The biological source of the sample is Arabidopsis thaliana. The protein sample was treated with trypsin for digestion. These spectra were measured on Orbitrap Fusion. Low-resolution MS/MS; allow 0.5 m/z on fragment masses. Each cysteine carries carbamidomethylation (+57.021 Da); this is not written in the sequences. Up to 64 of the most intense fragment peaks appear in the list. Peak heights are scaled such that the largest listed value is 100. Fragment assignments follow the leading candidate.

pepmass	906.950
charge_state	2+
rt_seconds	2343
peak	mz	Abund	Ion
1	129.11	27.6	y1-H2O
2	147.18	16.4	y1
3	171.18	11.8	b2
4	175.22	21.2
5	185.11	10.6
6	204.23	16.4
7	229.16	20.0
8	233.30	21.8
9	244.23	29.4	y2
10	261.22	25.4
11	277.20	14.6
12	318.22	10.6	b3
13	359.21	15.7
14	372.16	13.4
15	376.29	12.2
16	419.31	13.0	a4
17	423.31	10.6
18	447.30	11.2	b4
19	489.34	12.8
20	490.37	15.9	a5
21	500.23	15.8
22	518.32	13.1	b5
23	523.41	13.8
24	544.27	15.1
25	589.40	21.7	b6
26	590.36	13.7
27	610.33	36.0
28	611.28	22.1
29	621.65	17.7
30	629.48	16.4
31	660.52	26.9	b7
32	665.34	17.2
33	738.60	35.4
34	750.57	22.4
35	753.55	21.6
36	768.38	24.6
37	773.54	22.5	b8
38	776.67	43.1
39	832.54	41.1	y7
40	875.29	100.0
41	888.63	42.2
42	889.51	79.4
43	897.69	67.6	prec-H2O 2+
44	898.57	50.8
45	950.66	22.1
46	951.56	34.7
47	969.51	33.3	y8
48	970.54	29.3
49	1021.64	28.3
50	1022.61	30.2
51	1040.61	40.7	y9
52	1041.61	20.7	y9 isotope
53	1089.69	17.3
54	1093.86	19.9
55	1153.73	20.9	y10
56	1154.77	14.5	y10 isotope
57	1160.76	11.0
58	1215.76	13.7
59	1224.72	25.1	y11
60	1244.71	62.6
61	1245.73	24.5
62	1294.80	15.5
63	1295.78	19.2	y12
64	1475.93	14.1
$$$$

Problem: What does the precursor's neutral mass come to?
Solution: 1811.885 Da, from (m/z − 1.00728) × 2.

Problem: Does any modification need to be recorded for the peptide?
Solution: Yep: oxidation on M13.

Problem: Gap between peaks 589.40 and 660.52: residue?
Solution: The separation is 71.12, consistent with alanine (A) at residue mass 71.04.

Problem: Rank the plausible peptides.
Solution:
  AVFEAAALAHPEM[+15.9949]QSPK - near certain, 99%